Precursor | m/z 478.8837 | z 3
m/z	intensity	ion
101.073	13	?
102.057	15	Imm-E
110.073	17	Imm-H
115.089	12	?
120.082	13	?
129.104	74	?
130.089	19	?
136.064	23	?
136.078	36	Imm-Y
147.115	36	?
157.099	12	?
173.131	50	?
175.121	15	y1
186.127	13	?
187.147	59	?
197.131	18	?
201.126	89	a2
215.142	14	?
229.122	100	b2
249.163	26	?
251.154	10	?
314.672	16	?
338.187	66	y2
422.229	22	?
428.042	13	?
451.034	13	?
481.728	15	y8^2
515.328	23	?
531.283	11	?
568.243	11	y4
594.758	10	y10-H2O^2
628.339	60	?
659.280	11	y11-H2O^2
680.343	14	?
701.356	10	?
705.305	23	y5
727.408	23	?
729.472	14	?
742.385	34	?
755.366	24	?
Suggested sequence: VEEDGSIHDDYR (prob. 0.99)
PTMs: none; Monoisotopic mass: 1433.6059 Da; Mass error: +16.3 ppm; Explained intensity: 38%; Cleavages seen: 6 of 11; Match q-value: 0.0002; Organism: Brochothrix thermosphacta; Residues whose order the peaks leave open: V1-E2, E3-D4, G5-I7

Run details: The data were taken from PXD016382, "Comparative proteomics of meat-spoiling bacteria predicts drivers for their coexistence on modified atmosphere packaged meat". The sample: material: bacterial cells; medium: meat simulation medium; time: exponential growth phase. Proteins were proteolysed with trypsin. Fragment spectra were generated by HCD and measured on Q Exactive HF-X.